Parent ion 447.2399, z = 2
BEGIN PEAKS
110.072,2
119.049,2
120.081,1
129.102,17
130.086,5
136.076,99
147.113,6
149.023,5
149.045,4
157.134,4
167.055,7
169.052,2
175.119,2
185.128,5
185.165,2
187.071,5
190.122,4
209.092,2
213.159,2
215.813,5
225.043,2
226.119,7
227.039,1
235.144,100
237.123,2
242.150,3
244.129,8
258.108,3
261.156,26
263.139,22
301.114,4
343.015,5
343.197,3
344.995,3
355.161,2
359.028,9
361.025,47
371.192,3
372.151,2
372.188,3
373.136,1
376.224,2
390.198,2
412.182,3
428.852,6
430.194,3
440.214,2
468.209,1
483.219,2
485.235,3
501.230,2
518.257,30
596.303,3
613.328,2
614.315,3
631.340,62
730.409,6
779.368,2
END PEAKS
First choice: YVLAGENK
Certainty: confident, 99%
Alternative assignments: n/a
Formula: C40H64N10O13 | Mass error: -0.2 ppm | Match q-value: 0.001 | From protein: Enolase (eno, B9L7U3) | Position in protein: 253-260 | Order taken from the database: A4-G5
Fragment assignments: y1 = 147.113, y2 = 261.156, y3 = 390.198, y5 = 518.257, y6 = 631.340, y7 = 730.409, b2 = 263.139, b3 = 376.224, y1-H2O = 129.102, y1-NH3 = 130.086, y2-NH3 = 244.129, y3-H2O = 372.188, y4-NH3 = 430.194, y5-NH3 = 501.230, y6-H2O = 613.328, y6-NH3 = 614.315, a2 = 235.144, internal LA-CO = 157.134, internal LA = 185.128, internal VL-CO = 185.165, internal GE = 187.071, internal VL = 213.159, internal LAG = 242.150, internal AGE = 258.108, internal GEN = 301.114, internal LAGE = 371.192, internal AGEN = 372.151, immonium Y = 136.076

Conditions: This sample is of Nautilia sp. PV-1 origin. Sample details: strain: PV-1; material: cells; genome: NZ_CP026530. Proteolysis was carried out with trypsin. Run on Q Exactive HF.